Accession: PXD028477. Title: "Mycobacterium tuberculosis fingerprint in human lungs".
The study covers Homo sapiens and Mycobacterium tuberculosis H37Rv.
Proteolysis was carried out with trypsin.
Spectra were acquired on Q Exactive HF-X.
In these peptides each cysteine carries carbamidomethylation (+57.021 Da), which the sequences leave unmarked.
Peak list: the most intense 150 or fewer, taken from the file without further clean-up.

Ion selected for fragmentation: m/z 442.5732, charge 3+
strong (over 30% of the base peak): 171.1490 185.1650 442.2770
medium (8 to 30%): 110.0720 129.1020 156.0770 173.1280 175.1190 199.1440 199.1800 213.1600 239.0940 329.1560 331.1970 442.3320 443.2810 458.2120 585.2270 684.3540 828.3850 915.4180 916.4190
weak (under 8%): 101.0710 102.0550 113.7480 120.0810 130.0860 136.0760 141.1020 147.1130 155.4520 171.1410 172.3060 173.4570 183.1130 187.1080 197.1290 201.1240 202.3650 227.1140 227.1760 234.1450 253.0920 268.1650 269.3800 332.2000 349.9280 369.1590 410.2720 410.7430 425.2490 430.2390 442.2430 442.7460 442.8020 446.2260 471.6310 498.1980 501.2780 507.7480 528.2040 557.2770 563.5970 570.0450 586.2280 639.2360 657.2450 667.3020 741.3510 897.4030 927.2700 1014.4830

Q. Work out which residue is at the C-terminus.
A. Residue: lysine (K).

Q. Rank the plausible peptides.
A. IVVVSSGTHDPSK, 99%

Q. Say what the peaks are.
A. y1 +K (147.1130), y2 +S (234.1450), y3 +P (331.1970), y4 +D (446.2260), y7 +GTH (741.3510), y8 +S (828.3850), y9 +S (915.4180), y9++ (458.2120), y10 +V (1014.4830), y10++ (507.7480), y11++ +V (557.2770), b2 +IV (213.1600), y1-H2O (129.1020), y1-NH3 (130.0860), y6-NH3 (667.3020), y9-H2O (897.4030), a2 (185.1650), immonium H (110.0720), y3 M+1 (332.2000), y9 M+1 (916.4190)

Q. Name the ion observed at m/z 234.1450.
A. m/z 234.1450, ion y2, the last 2 residues (SK), charge 1+.

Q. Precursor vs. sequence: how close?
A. Against the calculated m/z of 442.5735, the error is -0.7 ppm.